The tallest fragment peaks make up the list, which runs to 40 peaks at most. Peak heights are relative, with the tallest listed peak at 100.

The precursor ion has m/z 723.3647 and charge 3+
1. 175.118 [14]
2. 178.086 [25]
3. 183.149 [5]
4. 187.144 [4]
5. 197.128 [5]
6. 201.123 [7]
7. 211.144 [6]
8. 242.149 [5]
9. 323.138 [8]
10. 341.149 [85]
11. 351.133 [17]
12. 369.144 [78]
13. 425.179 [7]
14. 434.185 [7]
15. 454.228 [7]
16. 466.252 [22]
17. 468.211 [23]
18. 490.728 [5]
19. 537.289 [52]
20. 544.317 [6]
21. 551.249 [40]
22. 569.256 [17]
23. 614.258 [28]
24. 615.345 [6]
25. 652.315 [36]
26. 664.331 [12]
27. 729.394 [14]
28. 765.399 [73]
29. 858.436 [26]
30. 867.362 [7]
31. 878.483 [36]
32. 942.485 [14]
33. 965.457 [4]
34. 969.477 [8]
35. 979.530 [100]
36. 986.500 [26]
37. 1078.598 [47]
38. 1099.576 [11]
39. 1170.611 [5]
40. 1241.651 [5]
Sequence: (+26)-IADQC(cam)PSSLAIQENANALAR
Posterior probability: 85%
Modifications: an acetaldehyde adduct on the N-terminus and carbamidomethylation on C5
Taxon: Mus musculus
Measured neutral mass: 2167.072 Da
Matched peaks: y1 +R 175.12, y5 544.32, y6 +A 615.35, y7 +N 729.39, y8 +E 858.44, y9 +Q 986.50, y10 +I 1099.58, y11 +A 1170.61, b2 +(+26)-IA 211.14, b4 +DQ 454.23, b5 +C(cam) 614.26, y9-NH3 969.48, b8-H2O 867.36, a2 183.15

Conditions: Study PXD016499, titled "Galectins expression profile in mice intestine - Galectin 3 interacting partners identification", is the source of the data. Taxonomy: Mus musculus. Experimental condition: strain: C57BL/6; material: jejunum enterocytes. The digesting enzyme was trypsin. MS/MS fragmentation: HCD.